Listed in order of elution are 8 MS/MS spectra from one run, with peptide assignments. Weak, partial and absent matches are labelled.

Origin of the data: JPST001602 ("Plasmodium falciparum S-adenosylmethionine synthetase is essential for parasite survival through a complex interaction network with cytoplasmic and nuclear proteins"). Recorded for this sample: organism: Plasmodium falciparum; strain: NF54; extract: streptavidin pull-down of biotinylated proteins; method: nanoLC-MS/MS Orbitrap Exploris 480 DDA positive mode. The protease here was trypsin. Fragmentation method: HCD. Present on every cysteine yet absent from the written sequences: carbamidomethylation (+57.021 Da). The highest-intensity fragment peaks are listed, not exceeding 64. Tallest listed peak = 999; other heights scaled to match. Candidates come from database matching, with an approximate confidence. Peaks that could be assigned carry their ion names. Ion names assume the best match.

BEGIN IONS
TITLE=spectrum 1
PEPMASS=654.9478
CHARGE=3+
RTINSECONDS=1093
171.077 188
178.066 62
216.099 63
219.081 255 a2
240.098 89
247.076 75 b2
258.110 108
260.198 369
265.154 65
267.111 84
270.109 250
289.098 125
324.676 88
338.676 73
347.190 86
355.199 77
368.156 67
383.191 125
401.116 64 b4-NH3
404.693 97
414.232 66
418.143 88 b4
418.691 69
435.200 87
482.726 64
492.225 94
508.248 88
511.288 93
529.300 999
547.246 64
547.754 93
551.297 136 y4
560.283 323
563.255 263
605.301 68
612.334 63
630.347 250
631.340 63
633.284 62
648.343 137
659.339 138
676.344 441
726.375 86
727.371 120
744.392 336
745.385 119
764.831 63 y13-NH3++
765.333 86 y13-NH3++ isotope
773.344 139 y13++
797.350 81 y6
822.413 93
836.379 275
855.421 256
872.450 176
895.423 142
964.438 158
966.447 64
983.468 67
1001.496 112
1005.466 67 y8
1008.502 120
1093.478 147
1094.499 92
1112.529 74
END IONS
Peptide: DMGNPSNNQHAMN[Deamidated]NVYR, probability 50%; alternatively something else, probability 50%

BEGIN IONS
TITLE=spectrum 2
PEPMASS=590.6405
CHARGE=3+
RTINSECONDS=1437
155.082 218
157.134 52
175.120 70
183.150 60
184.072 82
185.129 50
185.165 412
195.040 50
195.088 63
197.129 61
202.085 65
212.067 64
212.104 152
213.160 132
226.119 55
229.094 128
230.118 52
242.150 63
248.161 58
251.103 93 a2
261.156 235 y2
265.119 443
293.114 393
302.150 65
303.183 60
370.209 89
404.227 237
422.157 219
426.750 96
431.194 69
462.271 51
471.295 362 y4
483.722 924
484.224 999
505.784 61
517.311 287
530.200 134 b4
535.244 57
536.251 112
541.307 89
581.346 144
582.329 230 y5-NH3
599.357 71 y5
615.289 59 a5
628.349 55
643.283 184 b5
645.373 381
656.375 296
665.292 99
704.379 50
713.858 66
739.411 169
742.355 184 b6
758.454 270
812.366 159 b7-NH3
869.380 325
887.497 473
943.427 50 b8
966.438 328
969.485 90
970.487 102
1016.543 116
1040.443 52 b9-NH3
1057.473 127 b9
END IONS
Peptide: DYNHIVSNNIQPINK picked at isotope +1, probability 99%

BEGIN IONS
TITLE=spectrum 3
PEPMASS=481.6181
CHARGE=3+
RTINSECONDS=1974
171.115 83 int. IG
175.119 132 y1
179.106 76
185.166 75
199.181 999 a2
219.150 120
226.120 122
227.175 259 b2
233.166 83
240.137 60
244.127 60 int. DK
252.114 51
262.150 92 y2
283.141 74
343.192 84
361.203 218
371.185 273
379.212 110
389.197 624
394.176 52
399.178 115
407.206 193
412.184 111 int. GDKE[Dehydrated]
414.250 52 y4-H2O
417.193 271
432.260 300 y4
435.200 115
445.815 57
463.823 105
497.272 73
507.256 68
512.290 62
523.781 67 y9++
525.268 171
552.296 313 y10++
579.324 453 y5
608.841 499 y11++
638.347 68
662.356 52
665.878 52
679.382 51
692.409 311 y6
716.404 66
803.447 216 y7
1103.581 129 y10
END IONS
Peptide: LIIGDKE[Dehydrated]IFGISR, probability 65%; alternatively LIIGD[Dehydrated]KEIFGISR, probability 20%

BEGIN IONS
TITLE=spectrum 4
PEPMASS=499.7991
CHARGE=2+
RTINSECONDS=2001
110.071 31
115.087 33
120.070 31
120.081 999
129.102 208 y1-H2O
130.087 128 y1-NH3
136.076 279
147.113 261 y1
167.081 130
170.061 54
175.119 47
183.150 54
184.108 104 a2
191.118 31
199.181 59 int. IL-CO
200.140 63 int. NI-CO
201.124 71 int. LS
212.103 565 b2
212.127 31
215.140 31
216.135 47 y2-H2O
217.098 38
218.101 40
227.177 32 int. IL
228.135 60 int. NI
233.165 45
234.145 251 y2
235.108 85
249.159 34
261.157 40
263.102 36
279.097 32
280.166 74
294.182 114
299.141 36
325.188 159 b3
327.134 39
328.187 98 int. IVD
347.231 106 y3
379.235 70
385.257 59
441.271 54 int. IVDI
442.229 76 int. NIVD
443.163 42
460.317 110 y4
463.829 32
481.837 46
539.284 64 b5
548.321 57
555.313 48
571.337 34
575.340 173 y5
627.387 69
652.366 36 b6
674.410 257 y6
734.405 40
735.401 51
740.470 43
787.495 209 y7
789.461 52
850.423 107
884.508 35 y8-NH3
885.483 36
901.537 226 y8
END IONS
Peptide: PNIVDILSK, probability 99%

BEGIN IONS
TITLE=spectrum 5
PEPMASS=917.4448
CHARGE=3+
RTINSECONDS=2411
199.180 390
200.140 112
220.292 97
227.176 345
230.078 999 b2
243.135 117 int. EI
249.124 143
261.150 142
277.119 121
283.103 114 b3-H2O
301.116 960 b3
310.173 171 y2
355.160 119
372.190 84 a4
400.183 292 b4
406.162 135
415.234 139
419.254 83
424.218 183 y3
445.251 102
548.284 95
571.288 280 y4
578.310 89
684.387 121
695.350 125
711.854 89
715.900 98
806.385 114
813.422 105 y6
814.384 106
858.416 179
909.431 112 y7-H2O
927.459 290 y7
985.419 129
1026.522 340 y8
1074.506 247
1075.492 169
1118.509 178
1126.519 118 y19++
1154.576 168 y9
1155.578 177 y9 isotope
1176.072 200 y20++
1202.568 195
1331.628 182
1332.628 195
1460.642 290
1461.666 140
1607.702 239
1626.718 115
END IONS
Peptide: N[Deamidated]NAVVGNIGHFDDEIQVNELFNYK, probability 50%; alternatively NN[Deamidated]AVVGNIGHFDDEIQVNELFNYK, probability 40%

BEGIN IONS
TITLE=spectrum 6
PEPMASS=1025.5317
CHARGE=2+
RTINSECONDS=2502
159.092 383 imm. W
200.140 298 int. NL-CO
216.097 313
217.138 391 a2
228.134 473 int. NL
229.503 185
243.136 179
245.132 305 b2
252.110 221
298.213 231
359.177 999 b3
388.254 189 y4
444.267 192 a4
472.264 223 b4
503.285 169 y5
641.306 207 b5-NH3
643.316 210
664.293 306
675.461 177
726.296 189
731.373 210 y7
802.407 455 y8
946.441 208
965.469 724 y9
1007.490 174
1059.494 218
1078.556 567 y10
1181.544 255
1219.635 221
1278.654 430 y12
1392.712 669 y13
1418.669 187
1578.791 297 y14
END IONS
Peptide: LMNLWNSLIYANNN[Deamidated]GAIK, probability 95%

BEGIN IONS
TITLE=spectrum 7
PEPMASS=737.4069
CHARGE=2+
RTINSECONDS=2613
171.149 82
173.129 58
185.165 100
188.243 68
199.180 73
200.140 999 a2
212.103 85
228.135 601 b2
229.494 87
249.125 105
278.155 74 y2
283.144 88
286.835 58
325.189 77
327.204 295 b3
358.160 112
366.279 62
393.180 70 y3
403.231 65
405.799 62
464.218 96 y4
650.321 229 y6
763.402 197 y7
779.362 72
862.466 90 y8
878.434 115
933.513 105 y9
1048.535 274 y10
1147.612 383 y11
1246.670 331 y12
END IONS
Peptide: NIVVDAVLSVADMK, probability 99%

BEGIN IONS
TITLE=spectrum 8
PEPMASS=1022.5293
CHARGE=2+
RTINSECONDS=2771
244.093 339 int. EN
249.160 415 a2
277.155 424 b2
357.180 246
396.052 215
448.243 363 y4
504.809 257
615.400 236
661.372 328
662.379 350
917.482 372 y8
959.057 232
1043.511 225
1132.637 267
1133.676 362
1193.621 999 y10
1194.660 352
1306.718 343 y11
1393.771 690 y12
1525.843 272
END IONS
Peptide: IYQNMSIYIENLISDVK picked at isotope +1, probability 85%; alternatively something else, probability 15%